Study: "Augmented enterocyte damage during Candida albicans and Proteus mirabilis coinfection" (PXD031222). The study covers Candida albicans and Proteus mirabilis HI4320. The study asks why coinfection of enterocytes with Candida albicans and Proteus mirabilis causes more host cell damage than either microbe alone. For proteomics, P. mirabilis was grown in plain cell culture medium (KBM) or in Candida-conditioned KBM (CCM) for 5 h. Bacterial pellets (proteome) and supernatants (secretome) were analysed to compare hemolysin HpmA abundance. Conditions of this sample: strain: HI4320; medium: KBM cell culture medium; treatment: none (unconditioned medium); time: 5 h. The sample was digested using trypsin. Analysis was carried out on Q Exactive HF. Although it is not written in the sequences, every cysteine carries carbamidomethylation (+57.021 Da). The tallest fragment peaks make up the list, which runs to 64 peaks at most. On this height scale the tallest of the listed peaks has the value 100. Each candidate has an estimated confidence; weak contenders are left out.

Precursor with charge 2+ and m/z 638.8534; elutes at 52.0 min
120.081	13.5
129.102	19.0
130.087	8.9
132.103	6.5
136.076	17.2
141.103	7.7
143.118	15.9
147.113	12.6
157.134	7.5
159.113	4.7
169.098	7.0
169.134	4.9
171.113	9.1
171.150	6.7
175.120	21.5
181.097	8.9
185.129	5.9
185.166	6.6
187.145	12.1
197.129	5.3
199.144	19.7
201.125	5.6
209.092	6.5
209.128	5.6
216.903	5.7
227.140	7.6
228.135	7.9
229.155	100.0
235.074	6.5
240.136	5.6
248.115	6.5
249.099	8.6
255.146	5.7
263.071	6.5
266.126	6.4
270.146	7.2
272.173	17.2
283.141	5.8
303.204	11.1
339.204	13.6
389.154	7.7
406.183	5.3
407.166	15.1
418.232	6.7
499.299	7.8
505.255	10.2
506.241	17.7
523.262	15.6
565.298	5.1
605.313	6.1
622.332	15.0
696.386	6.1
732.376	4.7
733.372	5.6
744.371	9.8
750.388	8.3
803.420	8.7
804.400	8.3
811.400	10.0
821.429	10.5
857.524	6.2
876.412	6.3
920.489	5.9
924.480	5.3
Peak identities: 132.10 y1, 229.16 y2, 266.13 b2, 523.26 b5, 622.33 b6, 750.39 b7, 821.43 b8, 920.49 b9, 339.20 y3-H2O, 248.12 b2-H2O, 249.10 b2-NH3, 406.18 b4-H2O, 407.17 b4-NH3, 505.26 b5-H2O, 506.24 b5-NH3, 605.31 b6-NH3, 732.38 b7-H2O, 733.37 b7-NH3, 803.42 b8-H2O, 804.40 b8-NH3
First choice: QHSAVVQAVQPL
Chance of being right: 99%
Elemental formula: C56H93N17O17 | Monoisotopic mass: 1275.6935 Da | Precursor error: -1.0 ppm | Intensity explained: 42% | Species: Proteus mirabilis | Termini: one end was not made by the enzyme | Order not fixed by the main ion series: Q1-H2, S3-V5